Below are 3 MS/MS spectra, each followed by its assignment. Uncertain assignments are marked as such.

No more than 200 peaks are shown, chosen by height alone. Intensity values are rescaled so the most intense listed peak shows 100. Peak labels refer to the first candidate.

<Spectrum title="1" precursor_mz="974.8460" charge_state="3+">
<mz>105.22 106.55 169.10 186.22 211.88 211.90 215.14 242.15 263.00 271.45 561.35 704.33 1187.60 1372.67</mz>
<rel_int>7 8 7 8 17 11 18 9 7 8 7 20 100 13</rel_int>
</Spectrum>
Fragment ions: 704.33 y7, 1187.60 y12, 1372.67 y14, 242.15 b2, 169.10 internal PA, 215.14 internal TL
Rank 1: LQTLYDVGLGYITLGQPATTLSGGEAQR, probability 60%

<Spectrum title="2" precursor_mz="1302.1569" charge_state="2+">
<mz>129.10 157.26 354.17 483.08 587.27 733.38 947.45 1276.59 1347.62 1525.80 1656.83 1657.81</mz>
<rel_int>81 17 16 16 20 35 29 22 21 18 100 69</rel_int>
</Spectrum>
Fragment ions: 1276.59 y11, 1347.62 y12, 1656.83 y15, 129.10 y1-H2O
Rank 1: DVKNEFTLPLVAYNVSGEYSMVK, probability 60%

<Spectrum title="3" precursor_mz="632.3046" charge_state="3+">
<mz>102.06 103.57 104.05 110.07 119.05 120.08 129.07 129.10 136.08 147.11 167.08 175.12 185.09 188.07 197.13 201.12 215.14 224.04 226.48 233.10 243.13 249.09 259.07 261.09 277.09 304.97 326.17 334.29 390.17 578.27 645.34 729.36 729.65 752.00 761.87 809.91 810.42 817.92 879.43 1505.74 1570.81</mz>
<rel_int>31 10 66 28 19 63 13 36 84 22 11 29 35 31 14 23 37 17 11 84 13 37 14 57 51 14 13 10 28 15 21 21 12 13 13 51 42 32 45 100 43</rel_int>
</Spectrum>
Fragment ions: 175.12 y1, 578.27 y5, 645.34 y11^2+, 1505.74 y13, 809.91 y14^2+, 277.09 b2, 390.17 b3, 259.07 b2-H2O, 326.17 b3-CH4SO, 249.09 a2, 102.06 immonium E, 104.05 immonium M
Rank 1: M(+15.99)ELSEIRAELENMASR, probability 90%
Formula: C76H131N23O29S2; Intensity explained: 35%; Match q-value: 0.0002; Protein: Peptide chain release factor 2 (prfB, P28367); Location: 1-16

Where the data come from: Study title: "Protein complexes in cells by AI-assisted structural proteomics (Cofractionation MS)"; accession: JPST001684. Species sampled: Bacillus subtilis subsp. subtilis str. 168. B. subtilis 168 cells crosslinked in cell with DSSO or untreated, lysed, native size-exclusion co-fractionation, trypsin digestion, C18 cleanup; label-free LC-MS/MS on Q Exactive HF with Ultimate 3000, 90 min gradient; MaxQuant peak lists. The peptides come from proteins digested with trypsin.